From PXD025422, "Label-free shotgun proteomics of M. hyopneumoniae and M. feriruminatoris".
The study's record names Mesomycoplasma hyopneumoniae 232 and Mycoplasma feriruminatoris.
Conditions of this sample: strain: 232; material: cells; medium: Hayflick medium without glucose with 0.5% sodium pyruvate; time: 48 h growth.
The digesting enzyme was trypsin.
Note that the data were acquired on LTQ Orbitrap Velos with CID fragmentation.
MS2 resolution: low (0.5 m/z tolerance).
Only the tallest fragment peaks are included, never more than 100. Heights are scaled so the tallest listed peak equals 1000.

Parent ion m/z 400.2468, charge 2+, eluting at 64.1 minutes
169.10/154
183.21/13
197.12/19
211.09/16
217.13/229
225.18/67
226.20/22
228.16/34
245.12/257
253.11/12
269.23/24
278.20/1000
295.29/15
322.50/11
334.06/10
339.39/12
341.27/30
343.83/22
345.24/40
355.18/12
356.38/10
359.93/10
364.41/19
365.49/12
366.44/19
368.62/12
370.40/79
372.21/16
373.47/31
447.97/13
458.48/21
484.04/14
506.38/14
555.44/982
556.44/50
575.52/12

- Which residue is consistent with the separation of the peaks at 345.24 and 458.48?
  The gap equals 113.24 and corresponds to leucine or isoleucine (L/I), which has a residue mass of 113.08.

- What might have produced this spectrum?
  * LMPILGR [very likely]

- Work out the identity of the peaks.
    345.24 y3
  458.48 y4
  555.44 y5
  278.20 y5++
  343.83 y6++
  245.12 b2
  217.13 a2
  556.44 y5 isotope

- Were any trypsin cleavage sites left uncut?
  There are none.

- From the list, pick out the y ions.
  y3, y4, y5 and y6.

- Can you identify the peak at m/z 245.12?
  The ion observed at m/z 245.12 is b2. It represents the first 2 residues (LM), charge 1+.

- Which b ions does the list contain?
  b2.